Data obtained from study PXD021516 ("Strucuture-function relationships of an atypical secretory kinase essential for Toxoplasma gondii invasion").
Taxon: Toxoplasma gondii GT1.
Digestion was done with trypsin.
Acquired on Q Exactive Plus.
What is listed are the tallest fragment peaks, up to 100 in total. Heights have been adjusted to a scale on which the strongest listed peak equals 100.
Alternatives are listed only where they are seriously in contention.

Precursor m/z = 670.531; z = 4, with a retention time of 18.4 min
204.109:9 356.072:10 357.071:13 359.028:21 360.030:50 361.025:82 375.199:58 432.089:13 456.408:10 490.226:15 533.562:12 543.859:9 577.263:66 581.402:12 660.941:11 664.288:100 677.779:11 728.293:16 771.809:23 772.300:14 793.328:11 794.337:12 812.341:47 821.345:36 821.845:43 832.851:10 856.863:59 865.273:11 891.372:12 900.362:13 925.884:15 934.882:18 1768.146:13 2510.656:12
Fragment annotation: 375.199 = y3, 490.226 = y4, 577.263 = y5, 664.288 = y6, 793.328 = y7, 728.293 = b13++, 771.809 = b14++, 821.345 = b15++, 856.863 = b16++, 812.341 = b15-H2O++, 891.372 = b17-H2O++, 934.882 = b18-H2O++, 821.845 = b15++ isotope
Candidates:
1. ASDEQRNDSEAHDSVASSESSDAER (very likely)
Molecular formula: C101H159N35O51
Matched intensity: 58%
Bond coverage: 9 of 24
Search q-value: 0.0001
Species: Toxoplasma gondii
Neutral mass: 2678.095 Da